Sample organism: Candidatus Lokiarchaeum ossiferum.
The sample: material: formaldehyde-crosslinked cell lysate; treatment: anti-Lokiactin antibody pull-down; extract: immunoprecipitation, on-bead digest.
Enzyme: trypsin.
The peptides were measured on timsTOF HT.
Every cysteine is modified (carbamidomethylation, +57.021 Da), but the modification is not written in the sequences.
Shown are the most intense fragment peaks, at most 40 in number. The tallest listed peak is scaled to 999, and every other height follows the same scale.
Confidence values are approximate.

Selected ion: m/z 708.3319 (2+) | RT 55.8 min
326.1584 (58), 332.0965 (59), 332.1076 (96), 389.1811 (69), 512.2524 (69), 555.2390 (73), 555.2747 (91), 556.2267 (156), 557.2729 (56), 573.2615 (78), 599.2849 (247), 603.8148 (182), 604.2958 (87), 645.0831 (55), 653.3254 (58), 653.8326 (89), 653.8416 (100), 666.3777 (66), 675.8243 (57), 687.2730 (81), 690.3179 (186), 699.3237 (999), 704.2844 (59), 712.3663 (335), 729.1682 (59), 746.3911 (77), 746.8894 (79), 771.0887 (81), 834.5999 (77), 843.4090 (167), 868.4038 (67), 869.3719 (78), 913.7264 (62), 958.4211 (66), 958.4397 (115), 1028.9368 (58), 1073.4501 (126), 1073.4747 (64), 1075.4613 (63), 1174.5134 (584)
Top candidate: QITDDMLSMFSK
Reliability: secure
Mods: none
Elemental formula: C60H98N14O21S2
Bonds covered: 7 of 11
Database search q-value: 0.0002
Fragment matches: int(TDD) at 332.1076 | y4 at 512.2524 | b5-H2O at 555.2390 | b5-NH3 at 556.2267 | b5 at 573.2615 | y5 at 599.2849 | b6-NH3 at 687.2730 | prec-H2O++ at 699.3237 | b6 at 704.2844 | y6 at 712.3663 | y7 at 843.4090 | y8 at 958.4397 | y9 at 1073.4747 | y10 at 1174.5134